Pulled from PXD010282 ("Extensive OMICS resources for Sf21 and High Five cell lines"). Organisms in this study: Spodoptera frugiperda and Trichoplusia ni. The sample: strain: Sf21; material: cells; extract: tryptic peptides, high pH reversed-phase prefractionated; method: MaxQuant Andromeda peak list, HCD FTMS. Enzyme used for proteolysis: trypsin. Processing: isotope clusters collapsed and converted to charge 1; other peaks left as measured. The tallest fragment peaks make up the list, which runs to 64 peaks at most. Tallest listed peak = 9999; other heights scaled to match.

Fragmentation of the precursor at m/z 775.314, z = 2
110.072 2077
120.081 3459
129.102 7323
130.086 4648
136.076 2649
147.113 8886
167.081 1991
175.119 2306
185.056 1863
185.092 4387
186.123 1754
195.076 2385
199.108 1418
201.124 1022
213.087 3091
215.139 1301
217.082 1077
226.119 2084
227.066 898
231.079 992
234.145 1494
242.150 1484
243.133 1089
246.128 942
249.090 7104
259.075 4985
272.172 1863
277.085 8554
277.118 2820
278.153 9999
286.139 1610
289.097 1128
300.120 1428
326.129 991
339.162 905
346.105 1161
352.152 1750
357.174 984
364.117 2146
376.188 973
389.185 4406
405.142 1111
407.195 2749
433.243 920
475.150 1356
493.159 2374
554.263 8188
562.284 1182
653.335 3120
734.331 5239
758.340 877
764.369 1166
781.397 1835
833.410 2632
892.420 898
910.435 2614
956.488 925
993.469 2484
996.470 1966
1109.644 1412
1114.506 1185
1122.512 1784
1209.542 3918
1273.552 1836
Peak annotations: 120.081: Imm-F, 129.102: y1-H2O, 130.086: y1-NH3, 147.113: y1, 213.087: b2-CH4SO, 217.082: internal-ES, 249.090: a2, 259.075: b2-H2O, 277.085: b2, 277.118: internal-FE, 278.153: y2, 300.120: b3-CH4SO, 346.105: b3-H2O, 357.174: internal-EQV, 364.117: b3, 376.188: internal-VFE, 389.185: y3-H2O, 405.142: internal-M(ox)EQ, 407.195: y3, 475.150: b4-H2O, 493.159: b4, 554.263: y4, 653.335: y5, 764.369: y6-NH3, 781.397: y6, 892.420: y7-H2O, 910.435: y7, 993.469: y8-CH4SO, 1122.512: y9-CH4SO, 1209.542: y10-CH4SO, 1273.552: y10
Proposed peptides:
#1 M(ox)ESEM(ox)EQVFEMK (almost certain)
Mods: oxidation on M1 and oxidation on M5 | Elemental formula: C63H100N14O25S3 | Monoisotopic mass: 1548.6146 Da | Matched intensity: 66% | Backbone bonds with an ion: 10 of 11